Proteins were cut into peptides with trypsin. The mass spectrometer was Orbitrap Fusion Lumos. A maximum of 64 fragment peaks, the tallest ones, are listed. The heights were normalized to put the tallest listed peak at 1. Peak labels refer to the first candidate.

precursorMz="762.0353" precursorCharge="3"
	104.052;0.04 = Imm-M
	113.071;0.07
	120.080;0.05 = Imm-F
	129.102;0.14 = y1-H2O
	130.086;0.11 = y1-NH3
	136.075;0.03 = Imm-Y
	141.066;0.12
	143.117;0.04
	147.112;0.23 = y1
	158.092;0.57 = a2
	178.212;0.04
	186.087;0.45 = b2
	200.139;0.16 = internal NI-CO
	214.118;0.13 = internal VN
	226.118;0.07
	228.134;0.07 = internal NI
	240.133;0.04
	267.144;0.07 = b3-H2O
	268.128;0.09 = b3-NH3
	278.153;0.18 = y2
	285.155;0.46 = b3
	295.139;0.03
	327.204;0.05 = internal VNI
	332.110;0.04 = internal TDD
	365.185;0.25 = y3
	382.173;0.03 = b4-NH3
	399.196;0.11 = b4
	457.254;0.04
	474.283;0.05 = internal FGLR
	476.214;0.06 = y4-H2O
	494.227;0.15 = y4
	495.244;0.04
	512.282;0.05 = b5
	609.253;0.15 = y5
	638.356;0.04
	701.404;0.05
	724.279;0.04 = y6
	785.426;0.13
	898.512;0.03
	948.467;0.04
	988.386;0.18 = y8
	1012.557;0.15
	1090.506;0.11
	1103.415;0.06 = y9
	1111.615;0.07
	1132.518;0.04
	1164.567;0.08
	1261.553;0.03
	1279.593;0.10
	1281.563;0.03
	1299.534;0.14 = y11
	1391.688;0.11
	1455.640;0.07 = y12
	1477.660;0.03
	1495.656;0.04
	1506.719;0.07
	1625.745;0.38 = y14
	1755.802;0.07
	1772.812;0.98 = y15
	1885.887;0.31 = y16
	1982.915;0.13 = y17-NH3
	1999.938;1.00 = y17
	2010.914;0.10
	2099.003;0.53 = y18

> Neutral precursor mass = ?
2283.084 Da [(m/z − 1.00728) × 3].

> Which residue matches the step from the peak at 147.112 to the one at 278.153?
The gap equals 131.041 and corresponds to methionine (M), which has a residue mass of 131.040.

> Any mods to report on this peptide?
No, there is none to report.

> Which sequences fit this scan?
NAVNIFGLRPVDYTDDESMK, almost certain

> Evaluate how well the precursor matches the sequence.
The deviation from the calculated m/z of 762.0353 is 0.0 ppm.

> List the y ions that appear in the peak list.
y1, y2, y3, y4, y5, y6, y8, y9, y11, y12, y14, y15, y16, y17 and y18.

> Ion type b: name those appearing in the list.
b2, b3, b4 and b5.